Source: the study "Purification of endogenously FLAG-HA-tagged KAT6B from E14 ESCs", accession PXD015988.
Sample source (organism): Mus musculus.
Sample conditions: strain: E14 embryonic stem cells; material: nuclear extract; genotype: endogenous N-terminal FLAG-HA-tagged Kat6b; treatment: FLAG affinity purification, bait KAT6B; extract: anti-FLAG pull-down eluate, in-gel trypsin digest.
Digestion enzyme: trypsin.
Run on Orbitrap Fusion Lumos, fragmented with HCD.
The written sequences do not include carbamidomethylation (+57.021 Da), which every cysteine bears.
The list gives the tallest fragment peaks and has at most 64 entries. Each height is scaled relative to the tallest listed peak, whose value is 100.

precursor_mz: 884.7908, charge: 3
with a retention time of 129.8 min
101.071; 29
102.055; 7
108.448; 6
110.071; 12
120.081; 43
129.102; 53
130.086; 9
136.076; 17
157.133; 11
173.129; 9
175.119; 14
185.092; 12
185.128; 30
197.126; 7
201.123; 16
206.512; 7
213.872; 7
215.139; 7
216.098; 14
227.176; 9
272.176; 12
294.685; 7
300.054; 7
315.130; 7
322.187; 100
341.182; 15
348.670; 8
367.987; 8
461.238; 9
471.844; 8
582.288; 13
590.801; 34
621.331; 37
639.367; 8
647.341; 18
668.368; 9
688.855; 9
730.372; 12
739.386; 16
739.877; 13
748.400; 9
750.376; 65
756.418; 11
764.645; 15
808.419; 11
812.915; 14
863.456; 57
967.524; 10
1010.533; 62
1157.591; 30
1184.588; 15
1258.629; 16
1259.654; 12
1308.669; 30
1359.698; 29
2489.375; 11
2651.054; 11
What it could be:
* KEELLSHQSQLTTFFLEALDFR (strong, 90%)
Chemical formula: C121H186N30O37
Monoisotopic mass: 2651.3595 Da
Precursor mass error: -3.4 ppm
Intensity explained: 70%
Protein: HEAT repeat-containing protein 1 (Heatr1, G3X9B1)
Protein positions: 1856-1877
Neutral mass: 2651.351 Da
Peaks accounted for: 322.187 = y(2), 750.376 = y(6), 1010.533 = y(8), 863.456 = y(7), 120.081 = Imm-F, 621.331 = y(5), 590.801 = b(10)²⁺, 1157.591 = y(9), 185.128 = int AL, 101.071 = Imm-Q, 1359.698 = y(11), 647.341 = b(11)²⁺, 1258.629 = y(10), 739.386 = b(13)-H2O²⁺, 201.123 = int LS, 216.098 = int QS, 175.119 = y(1), 812.915 = b(14)-H2O²⁺, 739.877 = b(13)-NH3²⁺, 582.288 = b(10)-NH3²⁺, 185.092 = b(3)-H2O²⁺, 110.071 = Imm-H, 157.133 = int AL-CO, 173.129 = int LS-CO, 227.176 = int LL, 748.400 = b(13)²⁺, 461.238 = int FLEA, 688.855 = b(12)-H2O²⁺, 102.055 = Imm-E, 215.139 = int LT, 197.126 = int LT-H2O